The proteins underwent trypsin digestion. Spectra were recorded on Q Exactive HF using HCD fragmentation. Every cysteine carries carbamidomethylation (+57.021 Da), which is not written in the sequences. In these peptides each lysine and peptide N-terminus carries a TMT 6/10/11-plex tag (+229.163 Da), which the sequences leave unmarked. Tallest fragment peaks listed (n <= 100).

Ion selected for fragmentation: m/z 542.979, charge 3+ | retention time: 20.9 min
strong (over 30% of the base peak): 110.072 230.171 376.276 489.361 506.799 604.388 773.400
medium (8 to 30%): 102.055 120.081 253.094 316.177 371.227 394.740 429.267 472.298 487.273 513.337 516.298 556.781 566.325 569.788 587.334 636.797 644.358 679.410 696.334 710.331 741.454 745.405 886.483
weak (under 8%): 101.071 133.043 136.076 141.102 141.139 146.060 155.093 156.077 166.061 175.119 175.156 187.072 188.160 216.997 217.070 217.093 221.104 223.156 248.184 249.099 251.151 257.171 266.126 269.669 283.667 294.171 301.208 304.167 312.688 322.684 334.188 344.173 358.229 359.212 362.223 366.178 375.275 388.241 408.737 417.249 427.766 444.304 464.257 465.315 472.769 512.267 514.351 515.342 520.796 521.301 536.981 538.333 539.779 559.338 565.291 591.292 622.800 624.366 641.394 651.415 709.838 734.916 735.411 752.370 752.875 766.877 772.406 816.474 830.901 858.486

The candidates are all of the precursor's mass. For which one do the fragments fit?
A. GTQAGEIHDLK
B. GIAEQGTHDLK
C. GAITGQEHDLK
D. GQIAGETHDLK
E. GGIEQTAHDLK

A
Per candidate, the matched b and y ions number 13 for A, 8 for B, 9 for C, 8 for D and 9 for E.

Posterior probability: 0.99
Labelled peaks: [(376.28, "y1"), (489.36, "y2"), (604.39, "y3"), (371.23, "y4(2+)"), (427.77, "y5(2+)"), (520.80, "y7(2+)"), (388.24, "b2"), (516.30, "b3"), (587.33, "b4"), (644.36, "b5"), (773.40, "b6"), (886.48, "b7"), (569.79, "b9(2+)"), (362.22, "y4-H2O(2+)"), (559.34, "a4"), (745.41, "a6"), (858.49, "a7"), (536.98, "p-H2O(3+)"), (187.07, "int. GE"), (223.16, "int. IH-CO"), (251.15, "int. IH"), (253.09, "int. HD"), (366.18, "int. IHD"), (101.07, "immonium Q"), (102.06, "immonium E"), (110.07, "immonium H"), (230.17, "whole tag"), (521.30, "y7(2+) isotope")]